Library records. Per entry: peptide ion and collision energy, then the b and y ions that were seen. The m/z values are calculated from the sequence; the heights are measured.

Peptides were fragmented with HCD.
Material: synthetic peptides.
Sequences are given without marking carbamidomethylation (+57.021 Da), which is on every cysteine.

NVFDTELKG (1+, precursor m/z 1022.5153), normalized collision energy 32
204.134	52	y2
214.119	100	b2
317.218	39	y3
361.187	48	b3
446.261	16	y4
476.214	35	b4
547.309	41	y5
577.262	47	b5
662.336	23	y6
706.304	57	b6
809.404	29	y7
819.388	17	b7

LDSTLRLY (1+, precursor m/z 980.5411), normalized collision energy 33
229.118	2	b2
295.165	2	y2
417.198	4	b4
451.266	4	y3
530.282	3	b5
564.350	2	y4
686.383	16	b6
752.430	100	y6
799.467	6	b7
867.457	2	y7

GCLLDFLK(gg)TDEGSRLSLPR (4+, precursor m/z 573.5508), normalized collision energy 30
218.059	45	b2
272.172	2	y2
331.143	13	b3
443.267	13	y8²⁺
444.228	2	b4
472.288	1	y4
491.599	19	y12³⁺
507.788	32	y9²⁺
529.293	13	y13³⁺
531.276	2	b8²⁺
565.302	26	y10²⁺
578.316	23	y14³⁺
585.372	1	y5
615.826	100	y11²⁺
616.659	26	y15³⁺
654.353	36	y16³⁺
692.048	25	y17³⁺
706.323	4	b6
736.894	67	y12²⁺
793.436	31	y13²⁺
819.407	2	b7
866.971	22	y14²⁺
924.484	46	y15²⁺
981.026	6	y16²⁺

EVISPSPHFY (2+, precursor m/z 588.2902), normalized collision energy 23
182.081	2	y1
229.118	44	b2
329.150	2	y2
342.202	17	b3
374.177	32	y6²⁺
417.693	26	y7²⁺
429.234	13	b4
466.208	2	y3
474.235	11	y8²⁺
563.261	11	y4
650.293	7	y5
747.346	100	y6
834.378	75	y7
947.462	46	y8

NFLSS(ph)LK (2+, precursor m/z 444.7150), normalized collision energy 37
147.113	100	y1
260.197	72	y2
262.119	15	b2
314.159	8	y5²⁺
375.203	6	b3
427.195	6	y3
514.227	16	y4
627.311	16	y5

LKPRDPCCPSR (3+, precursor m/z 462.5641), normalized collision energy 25
242.186	4	b2
305.687	1	b5²⁺
359.204	1	y3
388.663	4	y6²⁺
572.753	100	y9²⁺
610.367	2	b5
636.800	2	y10²⁺
776.318	2	y6

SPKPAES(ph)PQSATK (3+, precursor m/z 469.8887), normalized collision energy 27
147.113	24	y1
157.097	22	b3²⁺
185.092	21	b2
241.142	4	b5²⁺
248.160	15	y2
305.663	7	b6²⁺
313.187	20	b3
316.174	59	y6²⁺
319.198	12	y3
406.230	100	y4
481.277	23	b5
534.288	50	y5
548.240	15	y10²⁺
610.320	20	b6
631.341	35	y6
660.813	12	y12²⁺
798.339	5	y7

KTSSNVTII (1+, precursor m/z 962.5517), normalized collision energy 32
230.150	13	b2
317.182	13	b3
518.257	22	b5
617.325	100	b6
718.373	71	b7
831.457	87	b8

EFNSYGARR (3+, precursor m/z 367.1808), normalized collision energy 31
175.119	74	y1
230.143	51	y4²⁺
311.675	37	y5²⁺
355.191	82	y6²⁺
412.212	100	y7²⁺
459.279	18	y4
485.746	18	y8²⁺
622.342	11	y5

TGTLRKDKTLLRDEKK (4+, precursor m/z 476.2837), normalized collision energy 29
147.113	24	y1
159.076	18	b2
275.208	12	y2
386.719	12	b7²⁺
404.250	6	y3
450.767	12	b8²⁺
451.277	18	y7²⁺
500.295	12	b13³⁺
501.801	12	y8²⁺
543.309	24	b14³⁺
548.337	18	y13³⁺
565.848	18	y9²⁺
582.019	71	y14³⁺
586.007	53	b15³⁺
601.027	100	y15³⁺

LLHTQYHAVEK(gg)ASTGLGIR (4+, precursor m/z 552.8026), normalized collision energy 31
175.119	18	y1
227.175	14	b2
288.203	7	y2
308.692	4	y6²⁺
345.224	51	y3
364.234	25	b3
447.235	19	b7²⁺
458.309	27	y4
482.754	24	b8²⁺
502.600	10	b12³⁺
515.330	100	y5
532.288	17	b9²⁺
539.290	7	y14³⁺
596.809	20	b10²⁺
616.378	59	y6
658.370	6	y12²⁺
661.345	43	y17³⁺
699.040	10	y18³⁺
703.410	75	y7
717.878	8	b11²⁺
753.397	10	b12²⁺
756.404	16	b6
774.447	27	y8

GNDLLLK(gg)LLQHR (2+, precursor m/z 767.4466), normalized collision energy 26
175.119	48	y1
287.099	47	b3
312.178	58	y2
400.183	37	b4
440.236	76	y3
511.317	23	y7²⁺
513.267	40	b5
553.320	62	y4
567.859	33	y8²⁺
624.401	36	y9²⁺
666.405	75	y5
681.914	31	y10²⁺
868.489	26	b7
908.542	100	y6
981.573	23	b8
1021.627	97	y7
1094.657	30	b9
1134.711	68	y8
1222.715	21	b10
1359.774	20	b11

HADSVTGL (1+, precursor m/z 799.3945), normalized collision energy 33
209.103	100	b2
290.171	14	y3
324.130	52	b3
411.162	63	b4
510.231	61	b5
611.278	90	b6
668.300	37	b7